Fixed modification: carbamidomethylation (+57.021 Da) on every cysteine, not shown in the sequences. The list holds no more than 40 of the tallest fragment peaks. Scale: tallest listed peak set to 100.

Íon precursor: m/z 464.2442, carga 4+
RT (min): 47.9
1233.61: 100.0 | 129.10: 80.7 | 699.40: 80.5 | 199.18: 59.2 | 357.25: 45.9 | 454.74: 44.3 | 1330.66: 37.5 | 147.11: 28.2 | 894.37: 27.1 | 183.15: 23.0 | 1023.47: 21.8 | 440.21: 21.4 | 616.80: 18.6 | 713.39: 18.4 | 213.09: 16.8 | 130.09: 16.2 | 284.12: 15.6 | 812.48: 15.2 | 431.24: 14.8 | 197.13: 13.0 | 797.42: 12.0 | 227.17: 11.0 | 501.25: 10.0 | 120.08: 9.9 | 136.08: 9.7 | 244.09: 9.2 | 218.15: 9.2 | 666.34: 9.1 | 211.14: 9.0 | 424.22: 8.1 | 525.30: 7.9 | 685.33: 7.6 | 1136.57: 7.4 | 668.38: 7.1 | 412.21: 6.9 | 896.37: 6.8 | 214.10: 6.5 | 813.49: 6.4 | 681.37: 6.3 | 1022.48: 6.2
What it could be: {"LKPDAPPLKECNCLAK": "90%"}
Precursor mass error: -3.4 ppm | Backbone bonds with an ion: 6 of 15 | Precursor neutral mass: 1852.948 Da | Stretches of unproven order: L1-A5, P7-L8, E10-L14
Assignments:
- 129.10: y1-H2O
- 130.09: y1-NH3
- 147.11: y1
- 218.15: y2
- 525.30: b5
- 616.80: y10++
- 894.37: y7
- 1022.48: y8

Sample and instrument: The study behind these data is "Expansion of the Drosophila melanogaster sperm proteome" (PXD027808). Sampled organism(s): Drosophila melanogaster. Sample conditions: strain: w1118; material: sperm from seminal vesicles; time: 7 days old; medium: cornmeal medium. For digestion, trypsin was used. These spectra were measured on Q Exactive.